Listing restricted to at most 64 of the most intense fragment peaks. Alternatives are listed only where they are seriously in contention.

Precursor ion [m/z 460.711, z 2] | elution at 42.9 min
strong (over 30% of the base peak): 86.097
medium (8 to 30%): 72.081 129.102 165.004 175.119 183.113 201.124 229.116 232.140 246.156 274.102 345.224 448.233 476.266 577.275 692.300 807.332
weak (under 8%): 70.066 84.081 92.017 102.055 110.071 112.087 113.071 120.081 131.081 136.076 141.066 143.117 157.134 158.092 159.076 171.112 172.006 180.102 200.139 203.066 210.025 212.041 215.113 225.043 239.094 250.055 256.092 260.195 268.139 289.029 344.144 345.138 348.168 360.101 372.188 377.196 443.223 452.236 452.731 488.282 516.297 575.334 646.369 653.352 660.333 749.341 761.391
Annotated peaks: imm(L/I) 86.097; imm(E) 102.055; imm(R-NH3) 112.087; y1-NH3+ 158.092; y1+ 175.119; a2+ 201.124; b2+ 229.116; y2+ 246.156; b3+ 344.144; DDE internal 360.101; y3+ 377.196; y4+ 448.233; y5+ 577.275; y6+ 692.300; y7+ 807.332
Suggested sequence: LDDEAMAR
Confidence: 99%
Not ruled out: -
Monoisotopic mass: 919.4069 Da
Bonds covered: 7 of 7
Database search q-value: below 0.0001
From protein: Probable oxidoreductase (PA1127, Q9I4K8)
Position in protein: 297-304
Taxon: Pseudomonas aeruginosa
Residues whose order the peaks leave open: none
Probably co-isolated: ASDAVMVAR, charge 2, m/z 460.24; its peaks: b2+ 159.076; b3+ 274.102; b4+ 345.138; y3+ 345.224; y4+ 476.266; y5+ 575.334; y6+ 646.369; y7+ 761.391

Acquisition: Organism of origin: Pseudomonas aeruginosa PAO1. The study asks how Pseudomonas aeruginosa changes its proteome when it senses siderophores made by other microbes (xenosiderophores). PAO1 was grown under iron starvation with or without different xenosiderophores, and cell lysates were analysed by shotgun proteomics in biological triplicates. Conditions of this sample: strain: PAO1; material: cell lysate; medium: iron-starvation medium. enzyme=trypsin. Acquisition instrument: Q Exactive.